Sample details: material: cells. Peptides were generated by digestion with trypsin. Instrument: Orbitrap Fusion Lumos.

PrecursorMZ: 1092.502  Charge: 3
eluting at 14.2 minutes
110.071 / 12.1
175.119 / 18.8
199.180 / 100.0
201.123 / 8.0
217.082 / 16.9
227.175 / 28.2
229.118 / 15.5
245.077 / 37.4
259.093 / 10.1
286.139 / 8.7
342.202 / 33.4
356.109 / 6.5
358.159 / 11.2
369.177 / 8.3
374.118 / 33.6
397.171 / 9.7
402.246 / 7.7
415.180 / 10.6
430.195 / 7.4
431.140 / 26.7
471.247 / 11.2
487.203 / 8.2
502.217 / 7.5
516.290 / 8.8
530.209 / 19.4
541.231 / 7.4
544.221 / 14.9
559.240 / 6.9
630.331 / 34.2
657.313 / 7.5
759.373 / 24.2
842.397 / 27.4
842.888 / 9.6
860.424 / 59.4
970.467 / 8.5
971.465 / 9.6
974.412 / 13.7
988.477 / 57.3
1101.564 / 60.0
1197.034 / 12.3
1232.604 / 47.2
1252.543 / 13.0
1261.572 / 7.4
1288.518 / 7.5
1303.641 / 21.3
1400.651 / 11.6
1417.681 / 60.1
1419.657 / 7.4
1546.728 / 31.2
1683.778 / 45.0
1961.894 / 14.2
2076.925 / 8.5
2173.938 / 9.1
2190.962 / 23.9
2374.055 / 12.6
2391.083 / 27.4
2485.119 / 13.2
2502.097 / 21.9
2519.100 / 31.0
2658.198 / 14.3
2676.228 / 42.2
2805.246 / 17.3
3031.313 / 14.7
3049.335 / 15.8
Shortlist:
  IIDEEGVESINDMFHENAMLQTENNNLR 0.99
Explained intensity: 86%; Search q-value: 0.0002
Ions assigned:
175.119: y1
402.246: y3
516.290: y4
630.331: y5
759.373: y6
860.424: y7
988.477: y8
1101.564: y9
1232.604: y10
1303.641: y11
1417.681: y12
1546.728: y13
1683.778: y14
842.397: y14 2+
1961.894: y16
2076.925: y17
2190.962: y18
2391.083: y20
2676.228: y23
2805.246: y24
3049.335: y26
227.175: b2
342.202: b3
471.247: b4
657.313: b6
970.467: y8-H2O
1400.651: y12-NH3
2173.938: y18-NH3
2374.055: y20-NH3
2502.097: y21-H2O
2658.198: y23-H2O
3031.313: y26-H2O
199.180: a2
201.123: internal-SI
217.082: internal-ES
229.118: internal-ID
245.077: internal-DE
259.093: internal-EE
286.139: internal-EGV
356.109: internal-DEE-H2O
358.159: internal-IDE
374.118: internal-DEE
415.180: internal-EEGV
430.195: internal-SIND
431.140: internal-DEEG
487.203: internal-IDEE
110.071: imm H
971.465: y8-H2O iso1